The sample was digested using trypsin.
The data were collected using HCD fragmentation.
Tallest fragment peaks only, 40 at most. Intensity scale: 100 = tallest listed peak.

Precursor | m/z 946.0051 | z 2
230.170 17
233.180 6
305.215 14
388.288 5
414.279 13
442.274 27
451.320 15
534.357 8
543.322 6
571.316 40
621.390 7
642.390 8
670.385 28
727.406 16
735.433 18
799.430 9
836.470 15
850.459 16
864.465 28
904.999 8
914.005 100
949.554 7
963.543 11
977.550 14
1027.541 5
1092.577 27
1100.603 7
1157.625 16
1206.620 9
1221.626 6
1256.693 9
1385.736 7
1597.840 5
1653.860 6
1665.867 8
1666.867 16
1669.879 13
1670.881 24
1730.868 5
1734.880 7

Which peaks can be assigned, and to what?
451.32,y1
799.43,y4
1027.54,y6
1221.63,y8
442.27,b1
571.32,b2
670.39,b3
727.41,b4
864.47,b5
977.55,b6
1092.58,b7
1206.62,b8
534.36,y2-CH4SO
621.39,y3-CH4SO
735.43,y4-CH4SO
850.46,y5-CH4SO
963.54,y6-CH4SO
1100.60,y7-CH4SO
1157.63,y8-CH4SO
1256.69,y9-CH4SO
1385.74,y10-CH4SO
414.28,a1
543.32,a2
642.39,a3
836.47,a5
949.55,a6
914.01,precursor-CH4SO++
305.22,intact tag

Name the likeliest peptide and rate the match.
(+304.21)-HEVGHIDNSM(+15.99)K(+304.21)
Probability: 99%

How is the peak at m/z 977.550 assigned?
You are looking at b6 at m/z 977.550, which corresponds to the first 6 residues (HEVGHI), charge 1+.